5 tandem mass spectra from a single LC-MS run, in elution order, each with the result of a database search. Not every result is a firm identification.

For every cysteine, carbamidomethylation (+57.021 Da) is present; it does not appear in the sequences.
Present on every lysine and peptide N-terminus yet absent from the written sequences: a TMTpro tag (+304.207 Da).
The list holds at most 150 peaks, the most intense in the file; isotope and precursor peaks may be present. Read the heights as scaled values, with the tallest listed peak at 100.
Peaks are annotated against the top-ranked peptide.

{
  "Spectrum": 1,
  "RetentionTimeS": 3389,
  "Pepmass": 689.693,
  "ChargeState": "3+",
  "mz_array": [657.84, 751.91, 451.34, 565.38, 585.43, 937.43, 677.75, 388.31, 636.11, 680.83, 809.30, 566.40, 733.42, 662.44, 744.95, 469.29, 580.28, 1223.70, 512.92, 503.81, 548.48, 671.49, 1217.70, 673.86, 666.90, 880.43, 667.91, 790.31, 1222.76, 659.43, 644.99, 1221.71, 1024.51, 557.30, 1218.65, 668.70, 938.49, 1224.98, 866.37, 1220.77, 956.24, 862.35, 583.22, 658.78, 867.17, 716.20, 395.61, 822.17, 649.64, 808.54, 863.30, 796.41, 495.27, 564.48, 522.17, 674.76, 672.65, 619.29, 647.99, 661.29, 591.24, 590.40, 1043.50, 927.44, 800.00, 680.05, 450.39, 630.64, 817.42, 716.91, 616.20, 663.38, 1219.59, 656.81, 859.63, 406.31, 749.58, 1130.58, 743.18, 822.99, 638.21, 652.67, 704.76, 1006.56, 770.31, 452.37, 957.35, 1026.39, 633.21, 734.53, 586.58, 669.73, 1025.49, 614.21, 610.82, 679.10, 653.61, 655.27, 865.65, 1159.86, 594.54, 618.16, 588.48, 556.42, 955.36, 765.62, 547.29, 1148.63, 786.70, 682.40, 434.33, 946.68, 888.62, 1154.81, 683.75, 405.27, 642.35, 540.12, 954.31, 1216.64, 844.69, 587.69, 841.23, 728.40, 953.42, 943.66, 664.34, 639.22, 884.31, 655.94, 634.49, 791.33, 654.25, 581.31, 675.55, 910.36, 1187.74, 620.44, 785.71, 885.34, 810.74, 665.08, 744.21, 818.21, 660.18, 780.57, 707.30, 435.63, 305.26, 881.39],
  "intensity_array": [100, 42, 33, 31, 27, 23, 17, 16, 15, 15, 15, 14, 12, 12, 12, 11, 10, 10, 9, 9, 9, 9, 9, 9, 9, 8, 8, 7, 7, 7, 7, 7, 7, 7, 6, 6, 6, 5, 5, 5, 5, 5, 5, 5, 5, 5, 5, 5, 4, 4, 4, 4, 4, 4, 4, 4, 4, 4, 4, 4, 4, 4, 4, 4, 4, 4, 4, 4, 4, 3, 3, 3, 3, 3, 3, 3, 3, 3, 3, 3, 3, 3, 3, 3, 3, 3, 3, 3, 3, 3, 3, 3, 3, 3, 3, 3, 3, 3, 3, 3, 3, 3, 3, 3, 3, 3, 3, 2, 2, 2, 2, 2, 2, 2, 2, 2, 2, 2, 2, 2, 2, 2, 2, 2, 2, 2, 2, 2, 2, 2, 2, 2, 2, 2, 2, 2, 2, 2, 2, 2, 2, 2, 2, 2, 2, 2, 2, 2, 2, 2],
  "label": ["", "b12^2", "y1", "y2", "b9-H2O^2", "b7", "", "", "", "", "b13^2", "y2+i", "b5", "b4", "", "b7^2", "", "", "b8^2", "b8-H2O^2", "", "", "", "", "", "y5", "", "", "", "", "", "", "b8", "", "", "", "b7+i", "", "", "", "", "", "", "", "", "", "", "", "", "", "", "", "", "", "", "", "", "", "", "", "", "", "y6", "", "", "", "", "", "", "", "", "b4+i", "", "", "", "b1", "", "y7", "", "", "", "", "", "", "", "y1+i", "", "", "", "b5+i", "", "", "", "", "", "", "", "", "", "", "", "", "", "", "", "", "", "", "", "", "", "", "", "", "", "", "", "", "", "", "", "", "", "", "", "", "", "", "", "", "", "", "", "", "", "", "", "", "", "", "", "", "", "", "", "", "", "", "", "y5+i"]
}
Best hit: TGQAAGFSYT(+27.99)DANK
ID confidence: 0.90
Close rivals: none in contention
Modified residues: formylation on T10 | Formula: C78[13C]14H141N19[15N]4O30 | Observed mass: 2066.057 Da

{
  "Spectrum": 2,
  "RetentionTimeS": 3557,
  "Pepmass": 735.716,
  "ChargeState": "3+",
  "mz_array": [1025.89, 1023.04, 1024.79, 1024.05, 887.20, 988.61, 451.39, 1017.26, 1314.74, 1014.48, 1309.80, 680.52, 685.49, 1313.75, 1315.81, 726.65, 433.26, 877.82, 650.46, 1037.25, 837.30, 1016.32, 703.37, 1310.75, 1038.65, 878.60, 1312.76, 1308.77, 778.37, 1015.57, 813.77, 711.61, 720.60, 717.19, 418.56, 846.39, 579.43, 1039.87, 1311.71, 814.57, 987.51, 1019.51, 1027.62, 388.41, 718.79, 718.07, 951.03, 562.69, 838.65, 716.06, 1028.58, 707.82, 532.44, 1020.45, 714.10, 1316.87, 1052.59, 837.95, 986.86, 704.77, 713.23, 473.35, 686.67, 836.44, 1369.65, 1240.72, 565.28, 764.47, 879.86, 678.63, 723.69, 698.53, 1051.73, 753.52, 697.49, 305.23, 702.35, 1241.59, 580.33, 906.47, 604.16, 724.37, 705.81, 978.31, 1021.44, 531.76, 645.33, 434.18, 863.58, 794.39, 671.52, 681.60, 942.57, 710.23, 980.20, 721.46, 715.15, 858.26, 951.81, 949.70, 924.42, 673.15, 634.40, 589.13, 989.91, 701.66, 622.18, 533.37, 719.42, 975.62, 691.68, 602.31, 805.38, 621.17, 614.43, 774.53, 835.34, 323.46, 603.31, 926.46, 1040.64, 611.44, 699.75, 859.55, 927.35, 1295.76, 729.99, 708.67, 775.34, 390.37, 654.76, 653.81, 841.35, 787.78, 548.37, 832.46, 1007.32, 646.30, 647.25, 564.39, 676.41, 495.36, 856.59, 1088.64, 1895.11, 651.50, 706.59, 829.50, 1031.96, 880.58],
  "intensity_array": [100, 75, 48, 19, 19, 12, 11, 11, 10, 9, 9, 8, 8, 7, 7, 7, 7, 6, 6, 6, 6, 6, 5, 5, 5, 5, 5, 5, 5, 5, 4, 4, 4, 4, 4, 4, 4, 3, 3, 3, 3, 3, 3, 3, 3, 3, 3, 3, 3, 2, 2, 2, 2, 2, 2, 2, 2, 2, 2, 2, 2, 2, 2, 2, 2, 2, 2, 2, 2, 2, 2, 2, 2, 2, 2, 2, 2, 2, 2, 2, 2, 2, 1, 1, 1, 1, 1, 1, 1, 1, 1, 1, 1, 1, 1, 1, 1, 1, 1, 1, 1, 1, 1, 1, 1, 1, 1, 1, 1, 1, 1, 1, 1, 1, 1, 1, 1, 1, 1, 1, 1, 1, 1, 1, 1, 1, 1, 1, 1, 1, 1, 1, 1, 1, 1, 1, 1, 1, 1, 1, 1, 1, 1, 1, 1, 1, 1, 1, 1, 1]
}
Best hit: no confident match
Observed mass: 2204.126 Da

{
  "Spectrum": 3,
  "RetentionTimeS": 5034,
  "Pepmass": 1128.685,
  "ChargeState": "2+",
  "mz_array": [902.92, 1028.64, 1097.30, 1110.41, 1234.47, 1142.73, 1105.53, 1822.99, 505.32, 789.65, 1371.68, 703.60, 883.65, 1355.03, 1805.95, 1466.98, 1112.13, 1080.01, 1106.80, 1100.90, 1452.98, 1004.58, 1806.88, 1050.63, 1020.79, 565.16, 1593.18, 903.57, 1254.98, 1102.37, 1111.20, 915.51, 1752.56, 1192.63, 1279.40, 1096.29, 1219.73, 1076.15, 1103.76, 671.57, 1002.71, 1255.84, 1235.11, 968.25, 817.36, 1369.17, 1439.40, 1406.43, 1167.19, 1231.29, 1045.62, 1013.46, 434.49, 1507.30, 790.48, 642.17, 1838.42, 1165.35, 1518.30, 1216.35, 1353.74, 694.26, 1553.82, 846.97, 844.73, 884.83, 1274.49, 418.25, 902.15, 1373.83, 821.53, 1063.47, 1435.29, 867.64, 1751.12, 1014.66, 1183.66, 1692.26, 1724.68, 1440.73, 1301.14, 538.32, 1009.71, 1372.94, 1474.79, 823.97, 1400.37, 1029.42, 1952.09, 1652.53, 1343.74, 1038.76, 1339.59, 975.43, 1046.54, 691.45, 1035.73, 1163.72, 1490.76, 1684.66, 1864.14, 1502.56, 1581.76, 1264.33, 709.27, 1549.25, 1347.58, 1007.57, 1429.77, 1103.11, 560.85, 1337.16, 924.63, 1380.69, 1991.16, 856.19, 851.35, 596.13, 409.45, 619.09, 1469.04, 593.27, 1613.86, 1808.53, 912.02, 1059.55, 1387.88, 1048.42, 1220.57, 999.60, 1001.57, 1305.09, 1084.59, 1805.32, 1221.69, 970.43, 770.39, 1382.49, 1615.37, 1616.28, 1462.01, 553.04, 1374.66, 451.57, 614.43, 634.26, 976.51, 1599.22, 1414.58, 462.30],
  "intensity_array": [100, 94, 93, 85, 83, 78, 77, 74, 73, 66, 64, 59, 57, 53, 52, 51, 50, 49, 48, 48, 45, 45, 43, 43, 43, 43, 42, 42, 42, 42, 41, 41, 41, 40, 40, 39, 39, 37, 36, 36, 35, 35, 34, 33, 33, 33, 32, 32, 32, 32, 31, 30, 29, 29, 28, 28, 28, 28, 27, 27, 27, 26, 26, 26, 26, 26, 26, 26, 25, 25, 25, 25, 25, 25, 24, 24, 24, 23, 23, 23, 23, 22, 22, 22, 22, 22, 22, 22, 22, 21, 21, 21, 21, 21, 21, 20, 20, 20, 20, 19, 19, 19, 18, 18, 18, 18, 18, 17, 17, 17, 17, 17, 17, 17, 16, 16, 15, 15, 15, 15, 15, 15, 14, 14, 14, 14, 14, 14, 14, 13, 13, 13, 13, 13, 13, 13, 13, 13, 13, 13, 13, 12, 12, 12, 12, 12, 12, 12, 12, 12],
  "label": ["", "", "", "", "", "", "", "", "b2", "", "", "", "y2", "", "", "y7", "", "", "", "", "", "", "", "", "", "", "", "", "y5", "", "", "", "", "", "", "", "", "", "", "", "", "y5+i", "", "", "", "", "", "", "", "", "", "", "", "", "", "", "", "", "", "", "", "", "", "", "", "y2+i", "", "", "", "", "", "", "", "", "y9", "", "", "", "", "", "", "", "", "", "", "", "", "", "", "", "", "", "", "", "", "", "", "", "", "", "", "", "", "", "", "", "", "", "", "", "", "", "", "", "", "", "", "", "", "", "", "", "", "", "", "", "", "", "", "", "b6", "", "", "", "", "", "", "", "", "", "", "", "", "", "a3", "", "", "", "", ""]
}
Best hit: EAHFLVEELKK as its M+1 isotope
ID confidence: 0.65
Close rivals: none in contention
Observed mass: 2255.355 Da (M+1 peak)

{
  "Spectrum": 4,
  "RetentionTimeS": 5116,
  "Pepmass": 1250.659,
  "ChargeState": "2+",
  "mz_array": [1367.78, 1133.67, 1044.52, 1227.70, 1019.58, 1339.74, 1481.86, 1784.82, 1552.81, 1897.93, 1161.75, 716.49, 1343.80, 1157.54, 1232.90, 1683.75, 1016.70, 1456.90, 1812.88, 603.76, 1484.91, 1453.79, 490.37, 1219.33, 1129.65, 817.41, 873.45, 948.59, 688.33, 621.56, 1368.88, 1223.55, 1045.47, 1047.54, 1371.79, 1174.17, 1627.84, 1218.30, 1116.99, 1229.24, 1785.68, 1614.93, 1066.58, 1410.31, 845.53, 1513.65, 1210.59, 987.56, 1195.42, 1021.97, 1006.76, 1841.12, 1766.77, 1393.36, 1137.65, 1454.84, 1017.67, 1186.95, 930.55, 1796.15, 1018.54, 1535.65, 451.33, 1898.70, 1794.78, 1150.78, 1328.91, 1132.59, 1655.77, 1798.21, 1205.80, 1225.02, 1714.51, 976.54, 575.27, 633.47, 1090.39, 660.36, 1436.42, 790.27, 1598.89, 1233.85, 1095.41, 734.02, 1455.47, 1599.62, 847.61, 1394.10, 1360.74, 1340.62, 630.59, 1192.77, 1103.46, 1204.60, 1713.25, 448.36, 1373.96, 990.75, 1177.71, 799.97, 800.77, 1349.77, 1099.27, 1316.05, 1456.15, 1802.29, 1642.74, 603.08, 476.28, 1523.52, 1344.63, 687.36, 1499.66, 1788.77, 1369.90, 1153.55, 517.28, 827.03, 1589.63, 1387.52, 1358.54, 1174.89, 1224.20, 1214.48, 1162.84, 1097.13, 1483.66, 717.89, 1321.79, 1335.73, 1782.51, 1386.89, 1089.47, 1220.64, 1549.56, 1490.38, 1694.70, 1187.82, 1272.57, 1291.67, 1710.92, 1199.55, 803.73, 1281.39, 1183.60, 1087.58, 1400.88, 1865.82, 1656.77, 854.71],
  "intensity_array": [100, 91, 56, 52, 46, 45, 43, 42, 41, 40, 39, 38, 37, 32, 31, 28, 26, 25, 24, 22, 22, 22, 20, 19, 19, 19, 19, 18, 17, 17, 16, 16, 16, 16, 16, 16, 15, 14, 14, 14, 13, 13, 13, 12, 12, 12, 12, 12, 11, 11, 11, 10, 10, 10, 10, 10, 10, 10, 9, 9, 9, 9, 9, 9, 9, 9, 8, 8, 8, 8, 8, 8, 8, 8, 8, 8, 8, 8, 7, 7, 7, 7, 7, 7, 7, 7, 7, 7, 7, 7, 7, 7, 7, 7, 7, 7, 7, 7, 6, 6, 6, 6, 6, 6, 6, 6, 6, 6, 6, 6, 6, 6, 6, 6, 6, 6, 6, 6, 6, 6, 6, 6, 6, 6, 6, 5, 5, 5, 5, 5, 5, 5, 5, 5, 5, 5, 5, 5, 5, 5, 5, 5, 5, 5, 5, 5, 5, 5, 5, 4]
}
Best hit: unassigned
Observed mass: 2499.303 Da

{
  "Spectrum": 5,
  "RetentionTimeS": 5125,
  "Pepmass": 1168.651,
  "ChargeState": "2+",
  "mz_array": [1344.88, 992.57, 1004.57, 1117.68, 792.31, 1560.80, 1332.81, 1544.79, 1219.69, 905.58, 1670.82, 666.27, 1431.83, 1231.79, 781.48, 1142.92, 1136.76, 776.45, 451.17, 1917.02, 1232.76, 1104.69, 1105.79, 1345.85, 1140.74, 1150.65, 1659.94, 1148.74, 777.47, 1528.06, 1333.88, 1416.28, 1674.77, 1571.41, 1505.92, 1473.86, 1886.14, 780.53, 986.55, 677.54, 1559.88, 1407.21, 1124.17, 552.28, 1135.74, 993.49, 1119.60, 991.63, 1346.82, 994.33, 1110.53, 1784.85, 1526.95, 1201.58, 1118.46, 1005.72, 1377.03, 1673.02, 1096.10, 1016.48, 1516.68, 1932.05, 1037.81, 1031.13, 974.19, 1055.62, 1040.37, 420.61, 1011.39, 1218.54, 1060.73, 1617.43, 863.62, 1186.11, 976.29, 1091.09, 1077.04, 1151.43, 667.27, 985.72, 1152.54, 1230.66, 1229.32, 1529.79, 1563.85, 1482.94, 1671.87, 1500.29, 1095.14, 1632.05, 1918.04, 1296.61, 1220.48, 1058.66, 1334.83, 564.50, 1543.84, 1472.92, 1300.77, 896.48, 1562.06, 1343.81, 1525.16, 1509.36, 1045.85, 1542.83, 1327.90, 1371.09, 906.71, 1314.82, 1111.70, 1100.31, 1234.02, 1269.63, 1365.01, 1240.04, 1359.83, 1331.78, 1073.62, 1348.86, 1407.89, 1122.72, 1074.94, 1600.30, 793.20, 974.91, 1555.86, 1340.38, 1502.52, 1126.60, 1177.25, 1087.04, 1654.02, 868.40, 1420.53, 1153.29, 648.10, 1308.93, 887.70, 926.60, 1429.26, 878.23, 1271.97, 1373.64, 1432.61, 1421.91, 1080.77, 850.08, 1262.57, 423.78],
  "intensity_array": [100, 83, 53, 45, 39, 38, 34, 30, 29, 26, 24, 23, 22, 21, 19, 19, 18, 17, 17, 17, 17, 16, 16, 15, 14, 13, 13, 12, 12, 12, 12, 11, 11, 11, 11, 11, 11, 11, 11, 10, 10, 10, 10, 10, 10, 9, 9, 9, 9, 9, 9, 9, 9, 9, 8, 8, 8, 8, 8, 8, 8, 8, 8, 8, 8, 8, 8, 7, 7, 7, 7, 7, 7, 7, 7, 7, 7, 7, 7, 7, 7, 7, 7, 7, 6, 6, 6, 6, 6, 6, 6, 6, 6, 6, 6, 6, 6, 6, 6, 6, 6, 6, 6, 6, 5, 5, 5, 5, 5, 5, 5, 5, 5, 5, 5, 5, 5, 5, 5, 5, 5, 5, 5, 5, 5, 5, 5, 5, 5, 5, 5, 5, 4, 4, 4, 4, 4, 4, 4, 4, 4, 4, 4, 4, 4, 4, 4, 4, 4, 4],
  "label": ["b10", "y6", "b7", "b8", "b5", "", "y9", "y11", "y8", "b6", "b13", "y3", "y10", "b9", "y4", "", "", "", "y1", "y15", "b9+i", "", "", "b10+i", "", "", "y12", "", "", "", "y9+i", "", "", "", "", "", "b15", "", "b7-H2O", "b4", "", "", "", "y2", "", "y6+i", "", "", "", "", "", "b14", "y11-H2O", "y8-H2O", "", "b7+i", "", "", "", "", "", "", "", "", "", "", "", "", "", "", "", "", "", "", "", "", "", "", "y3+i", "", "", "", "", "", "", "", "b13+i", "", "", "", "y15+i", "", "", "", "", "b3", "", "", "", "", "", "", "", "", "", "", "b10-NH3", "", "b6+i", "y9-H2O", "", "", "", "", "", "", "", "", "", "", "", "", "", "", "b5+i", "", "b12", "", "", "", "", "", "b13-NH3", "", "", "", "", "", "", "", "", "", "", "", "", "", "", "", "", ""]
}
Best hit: DGSIDLVINLPNN(+0.98)NTK
ID confidence: 0.80
Close rivals: DGSIDLVINLPN(+0.98)NNTK (0.15)
Observed mass: 2335.287 Da

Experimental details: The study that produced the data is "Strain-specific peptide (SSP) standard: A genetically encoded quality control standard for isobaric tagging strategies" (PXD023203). Sample origin: Mus musculus. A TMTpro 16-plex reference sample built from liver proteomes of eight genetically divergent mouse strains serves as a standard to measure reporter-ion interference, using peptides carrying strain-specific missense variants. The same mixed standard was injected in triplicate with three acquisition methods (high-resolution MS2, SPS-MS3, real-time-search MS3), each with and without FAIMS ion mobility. Experimental condition: material: liver; mixed channels: liver from 8 mouse strains (129S1/SvImJ, A/J, C57BL/6J, CAST/EiJ, NOD/ShiLtJ, NZO/HlLtJ, PWK/PhJ, WSB/EiJ). The enzyme used for digestion was trypsin. Acquisition: CID on Orbitrap Eclipse. The fragment scans are low resolution (about ±0.5 m/z).